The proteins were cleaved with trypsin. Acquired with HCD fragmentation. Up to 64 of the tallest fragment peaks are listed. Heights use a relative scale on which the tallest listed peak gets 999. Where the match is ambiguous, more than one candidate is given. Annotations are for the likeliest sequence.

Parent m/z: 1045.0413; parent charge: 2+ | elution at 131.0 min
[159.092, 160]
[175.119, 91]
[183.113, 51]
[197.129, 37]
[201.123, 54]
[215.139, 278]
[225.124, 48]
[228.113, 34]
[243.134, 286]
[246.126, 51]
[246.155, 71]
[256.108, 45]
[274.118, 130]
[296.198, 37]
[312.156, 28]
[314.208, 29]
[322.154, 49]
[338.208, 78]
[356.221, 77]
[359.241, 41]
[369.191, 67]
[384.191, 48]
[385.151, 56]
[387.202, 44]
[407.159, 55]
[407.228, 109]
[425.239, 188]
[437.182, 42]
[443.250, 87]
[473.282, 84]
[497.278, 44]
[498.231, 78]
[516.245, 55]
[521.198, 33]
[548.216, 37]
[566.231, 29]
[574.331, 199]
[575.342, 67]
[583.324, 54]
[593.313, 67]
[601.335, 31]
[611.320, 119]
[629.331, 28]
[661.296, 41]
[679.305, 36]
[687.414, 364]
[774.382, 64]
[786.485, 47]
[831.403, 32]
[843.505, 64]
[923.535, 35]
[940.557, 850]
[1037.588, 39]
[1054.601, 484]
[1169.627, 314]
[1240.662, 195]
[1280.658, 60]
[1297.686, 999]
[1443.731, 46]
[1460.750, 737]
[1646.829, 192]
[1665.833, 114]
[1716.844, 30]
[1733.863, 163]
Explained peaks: [(175.12, "y1+"), (246.16, "y2+"), (359.24, "y3+"), (473.28, "y4+"), (574.33, "y5+"), (687.41, "y6+"), (786.49, "y7+"), (843.51, "y8+"), (940.56, "y9+"), (1054.60, "y10+"), (1169.63, "y11+"), (1240.66, "y12+"), (1297.69, "y13+"), (1460.75, "y14+"), (1646.83, "y15+"), (1733.86, "y16+"), (243.13, "b2+"), (356.22, "b3+"), (443.25, "b4+"), (629.33, "b5+"), (923.54, "y9-NH3+"), (1280.66, "y13-NH3+"), (1443.73, "y14-NH3+"), (1716.84, "y16-NH3+"), (225.12, "b2-H2O+"), (338.21, "b3-H2O+"), (425.24, "b4-H2O+"), (611.32, "b5-H2O+"), (774.38, "b6-H2O+"), (831.40, "b7-H2O+"), (215.14, "a2+"), (601.34, "a5+"), (183.11, "int LS-H2O"), (201.12, "int LS"), (246.13, "int SW-CO"), (256.11, "int SW-H2O"), (274.12, "int SW"), (296.20, "int ILS-H2O"), (314.21, "int ILS"), (369.19, "int LSW-H2O"), (387.20, "int LSW"), (407.16, "int YGAD"), (437.18, "int SWY"), (159.09, "imm W")]
Best candidate: EILSWYGADNPGVLTNLAR [almost certain, 99%]
Monoisotopic mass: 2088.0640 Da
Precursor error: +1.9 ppm
Share of listed intensity explained: 87%
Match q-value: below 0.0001